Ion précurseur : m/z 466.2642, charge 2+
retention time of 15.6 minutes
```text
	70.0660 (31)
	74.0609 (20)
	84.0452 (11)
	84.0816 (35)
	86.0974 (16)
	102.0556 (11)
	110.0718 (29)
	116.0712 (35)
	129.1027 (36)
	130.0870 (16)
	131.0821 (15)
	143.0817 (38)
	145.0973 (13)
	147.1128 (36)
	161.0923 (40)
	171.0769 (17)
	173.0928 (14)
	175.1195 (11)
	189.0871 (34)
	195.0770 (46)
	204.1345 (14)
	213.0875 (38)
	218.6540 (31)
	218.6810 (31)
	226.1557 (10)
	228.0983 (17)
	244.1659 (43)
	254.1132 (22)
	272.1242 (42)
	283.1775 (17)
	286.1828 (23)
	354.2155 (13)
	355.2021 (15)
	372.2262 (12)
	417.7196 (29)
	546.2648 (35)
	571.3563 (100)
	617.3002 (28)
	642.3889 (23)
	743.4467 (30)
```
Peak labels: 147.1128 [y(1) +K], 571.3563 [y(5)], 286.1828 [y(5)(2+)], 642.3889 [y(6) +A], 743.4467 [y(7) +T], 372.2262 [y(7)(2+)], 189.0871 [b(2) +ST], 129.1027 [y(1)-H2O], 130.0870 [y(1)-NH3], 171.0769 [b(2)-H2O], 272.1242 [b(3)-H2O], 161.0923 [a(2)], 354.2155 [int(APK[+57.0215])], 70.0660 [imm(P)], 74.0609 [imm(T)], 84.0816 [imm(K-NH3)]
Possible peptides:
1. STTAPK[+57.0215]AAK [70%]

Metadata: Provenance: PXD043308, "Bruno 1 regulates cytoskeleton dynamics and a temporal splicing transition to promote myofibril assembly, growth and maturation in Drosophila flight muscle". The sample was taken from Drosophila melanogaster. Proteins were digested with trypsin. Which instrument and fragmentation? Q Exactive HF and HCD.